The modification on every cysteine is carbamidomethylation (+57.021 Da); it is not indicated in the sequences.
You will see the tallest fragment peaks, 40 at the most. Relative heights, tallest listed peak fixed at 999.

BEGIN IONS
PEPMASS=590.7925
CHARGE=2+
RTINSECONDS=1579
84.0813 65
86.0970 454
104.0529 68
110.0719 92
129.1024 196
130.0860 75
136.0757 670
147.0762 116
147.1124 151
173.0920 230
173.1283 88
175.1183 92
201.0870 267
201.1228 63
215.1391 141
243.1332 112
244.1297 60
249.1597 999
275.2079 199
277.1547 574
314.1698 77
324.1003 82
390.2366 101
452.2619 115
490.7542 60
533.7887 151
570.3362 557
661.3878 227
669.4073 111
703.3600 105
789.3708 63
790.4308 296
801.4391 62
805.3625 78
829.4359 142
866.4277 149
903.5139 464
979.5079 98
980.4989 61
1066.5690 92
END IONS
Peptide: TSYCVPIQGR
Reliability: fairly high
Mods: only the fixed ones
Formula: C50H81N15O16S
Matched intensity: 33%
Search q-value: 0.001
Protein match: GPR158/179 extracellular domain-containing protein (PSYICH_LOCUS1211, A0A9P0G4M8)
Protein positions: 712-721
Identified fragments:
86.0970  immonium L/I
136.0757  immonium Y
175.1183  y1
277.1547  y5-17(2+)
570.3362  y5
669.4073  y6
829.4359  y7
Looks chimeric with: LYLEASLDKK (2+, m/z 590.33): y1 147.1124, y2 275.2079, b3 390.2366, y6 661.3878, b7 790.4308, y8 903.5139

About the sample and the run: This one is from Psylliodes chrysocephalus. Recorded for this sample: material: whole body, adult females (pool of 4). Digestion protease: trypsin. MS2 spectra: HCD, acquired on Q Exactive.